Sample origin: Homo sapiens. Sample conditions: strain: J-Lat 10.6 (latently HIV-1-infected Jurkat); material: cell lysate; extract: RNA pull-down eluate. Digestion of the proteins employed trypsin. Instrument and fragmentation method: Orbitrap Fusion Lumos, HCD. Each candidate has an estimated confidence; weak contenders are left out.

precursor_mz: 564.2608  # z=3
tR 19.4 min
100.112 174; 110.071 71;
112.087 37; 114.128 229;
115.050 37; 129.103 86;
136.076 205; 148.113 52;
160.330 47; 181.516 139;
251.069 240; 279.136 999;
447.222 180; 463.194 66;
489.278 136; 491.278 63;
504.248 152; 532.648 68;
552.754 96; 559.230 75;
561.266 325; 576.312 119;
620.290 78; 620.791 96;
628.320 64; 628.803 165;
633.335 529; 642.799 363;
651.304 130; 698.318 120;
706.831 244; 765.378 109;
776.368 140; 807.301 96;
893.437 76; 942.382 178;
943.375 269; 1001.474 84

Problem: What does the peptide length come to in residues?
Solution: The peptide has 15 residues.

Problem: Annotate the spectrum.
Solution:
* 279.136 = y2+
* 628.320 = b7+
* 765.378 = b8+
* 893.437 = b9+
* 447.222 = b9++
* 504.248 = b10++
* 561.266 = b11++
* 642.799 = b12++
* 706.831 = b13++
* 552.754 = b11-NH3++
* 698.318 = b13-NH3++
* 115.050 = GG internal
* 110.071 = imm(H)
* 112.087 = imm(R-NH3)
* 136.076 = imm(Y)

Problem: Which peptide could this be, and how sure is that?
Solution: (me2)-ASRGGGNHQNNYQPY [0.90]

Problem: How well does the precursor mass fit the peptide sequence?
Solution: Theoretical m/z 564.2609; mass error -0.1 ppm.